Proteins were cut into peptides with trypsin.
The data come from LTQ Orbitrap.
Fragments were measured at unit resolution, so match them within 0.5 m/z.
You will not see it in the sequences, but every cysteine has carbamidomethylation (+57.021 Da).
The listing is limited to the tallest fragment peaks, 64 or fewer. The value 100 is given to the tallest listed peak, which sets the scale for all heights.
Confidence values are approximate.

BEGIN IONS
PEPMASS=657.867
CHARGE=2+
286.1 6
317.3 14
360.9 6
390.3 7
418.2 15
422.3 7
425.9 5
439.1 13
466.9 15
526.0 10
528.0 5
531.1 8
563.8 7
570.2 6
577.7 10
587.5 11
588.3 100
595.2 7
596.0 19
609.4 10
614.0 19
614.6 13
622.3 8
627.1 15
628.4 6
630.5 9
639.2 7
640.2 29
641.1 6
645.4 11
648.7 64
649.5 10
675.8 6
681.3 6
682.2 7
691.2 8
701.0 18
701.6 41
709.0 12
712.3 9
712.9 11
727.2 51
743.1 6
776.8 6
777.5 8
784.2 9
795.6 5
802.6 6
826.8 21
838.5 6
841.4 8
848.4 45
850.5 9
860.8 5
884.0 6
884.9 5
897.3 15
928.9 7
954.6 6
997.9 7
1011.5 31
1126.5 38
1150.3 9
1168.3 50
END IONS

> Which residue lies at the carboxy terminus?
Lysine, written K.

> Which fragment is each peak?
mz,ion
317.3,y3
418.2,y4
439.1,a4
466.9,b4
531.1,y5
563.8,y10++
570.2,y6-H2O
588.3,y6
596.0,b5-H2O
614.0,b5
614.6,y11++
648.7,prec-H2O++
701.6,y7
727.2,b6
784.2,b7
848.4,y8
897.3,b8
1011.5,y9
1126.5,y10
1168.3,b11

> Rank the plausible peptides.
STDYFIGLTGIK - confident

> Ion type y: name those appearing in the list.
y3, y4, y5, y6, y7, y8, y9, y10 and y11.

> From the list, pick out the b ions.
b4, b5, b6, b7, b8 and b11.